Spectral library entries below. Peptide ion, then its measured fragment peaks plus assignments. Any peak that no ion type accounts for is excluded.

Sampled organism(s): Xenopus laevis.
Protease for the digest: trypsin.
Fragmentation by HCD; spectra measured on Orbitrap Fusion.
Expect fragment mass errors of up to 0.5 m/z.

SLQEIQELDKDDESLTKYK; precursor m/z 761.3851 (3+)
<peaks>
129.05; 41 "y1-H2O"
136.07; 14 "Imm-Y"
147.05; 9 "y1"
173.06; 100 "a2"
201.17; 25 "b2"
310.13; 16 "y2"
329.11; 10 "b3"
458.26; 18 "b4"
539.26; 9 "y4"
856.70; 15 "y14++"
868.43; 12 "y7"
913.04; 33 "y15++"
977.62; 46 "y16++"
983.45; 11 "y8"
1032.76; 32 "y17-H2O++"
1041.57; 39 "y17++"
1098.50; 11 "y9"
1226.54; 7 "y10"
1227.60; 5 "y10 isotope"
1341.65; 13 "y11"
1342.67; 6 "y11 isotope"
</peaks>
Match confidence: 99%